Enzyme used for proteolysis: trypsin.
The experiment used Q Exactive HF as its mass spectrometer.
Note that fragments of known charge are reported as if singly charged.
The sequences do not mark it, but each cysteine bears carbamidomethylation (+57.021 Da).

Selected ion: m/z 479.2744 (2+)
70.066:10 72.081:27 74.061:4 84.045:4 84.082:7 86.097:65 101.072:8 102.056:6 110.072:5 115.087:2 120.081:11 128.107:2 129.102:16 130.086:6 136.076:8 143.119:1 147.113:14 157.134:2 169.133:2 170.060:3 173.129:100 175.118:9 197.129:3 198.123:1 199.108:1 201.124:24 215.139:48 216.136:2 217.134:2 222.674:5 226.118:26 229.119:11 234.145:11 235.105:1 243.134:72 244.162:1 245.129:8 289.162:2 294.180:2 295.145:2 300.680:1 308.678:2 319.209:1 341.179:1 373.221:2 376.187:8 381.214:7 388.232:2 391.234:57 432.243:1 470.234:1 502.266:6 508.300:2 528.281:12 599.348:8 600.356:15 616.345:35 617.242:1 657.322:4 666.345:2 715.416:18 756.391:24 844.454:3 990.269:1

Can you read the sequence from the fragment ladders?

With a charge of 2+, the precursor at m/z 479.2744 amounts to 956.534 Da as a neutral molecule.

Beginning at water plus a proton (19.018), read the y ions from the C-terminus:
y1 147.113: +128.095 = K
y2 294.180: +147.067 = F
y3 391.234: +97.054 = P
y5 616.345: +225.111 = a gap that could be P + Q
y6 715.416: +99.071 = V
y7 844.454: +129.038 = E
Step from the final y ion to the whole peptide (MH+): 113.09 = L/I

Combined: LEV[225.111]PFK. These steps give only the mass of each gap. Any L could be I.

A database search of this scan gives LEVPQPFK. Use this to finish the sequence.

PQ accounts for the 225.111 gap (calc. 225.111).
The whole peptide comes to 956.533 Da, against 956.534 measured.

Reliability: 99%
Assignments: 147.113 y1; 294.180 y2; 391.234 y3; 616.345 y5; 308.678 y5++; 715.416 y6; 844.454 y7; 243.134 b2; 129.102 y1-H2O; 130.086 y1-NH3; 373.221 y3-H2O; 502.266 y4-NH3; 215.139 a2; 169.133 internal VP-CO; 197.129 internal VP; 198.123 internal PQ-CO; 201.124 internal EV-CO; 217.134 internal PF-CO; 226.118 internal PQ; 229.119 internal EV; 245.129 internal PF; 70.066 P immonium; 72.081 V immonium; 84.045 E-H2O immonium; 84.082 K-NH3 immonium; 86.097 L/I immonium; 101.072 Q immonium; 102.056 E immonium; 120.081 F immonium